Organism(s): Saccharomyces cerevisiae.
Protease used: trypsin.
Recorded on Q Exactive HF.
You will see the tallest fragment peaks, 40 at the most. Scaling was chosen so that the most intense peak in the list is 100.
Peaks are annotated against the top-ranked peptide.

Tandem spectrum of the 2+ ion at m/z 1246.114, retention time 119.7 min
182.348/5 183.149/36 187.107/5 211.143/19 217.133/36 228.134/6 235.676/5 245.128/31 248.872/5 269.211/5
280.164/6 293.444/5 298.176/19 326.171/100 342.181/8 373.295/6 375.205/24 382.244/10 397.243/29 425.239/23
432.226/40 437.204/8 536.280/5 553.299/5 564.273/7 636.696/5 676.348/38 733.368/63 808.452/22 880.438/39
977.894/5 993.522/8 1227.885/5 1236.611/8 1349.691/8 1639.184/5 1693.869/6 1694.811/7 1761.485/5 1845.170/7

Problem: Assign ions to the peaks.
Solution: y3 +PMK at 375.205, y4 +G at 432.226, y6 +PF at 676.348, y7 +G at 733.368, y8 +F at 880.438, y9 +I at 993.522, y11 +NE at 1236.611, y12 +L at 1349.691, y15 +ESE at 1694.811, b2 +PF at 245.128, b3 +P at 342.181, a2 at 217.133, int PL-CO at 183.149, int PL at 211.143, int VQ at 228.134, int PLD at 326.171, int PLDV at 425.239, int PLDVQ at 553.299

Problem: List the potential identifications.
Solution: PFPLDVQESELNEIFGPFGPMK
Match probability: 99%

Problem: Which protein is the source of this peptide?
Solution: Serine/arginine (SR)-type shuttling mRNA binding protein NPL3 (NPL3, Q01560), residues 131 to 152.

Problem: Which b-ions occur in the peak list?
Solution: b2 and b3.

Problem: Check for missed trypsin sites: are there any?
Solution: None.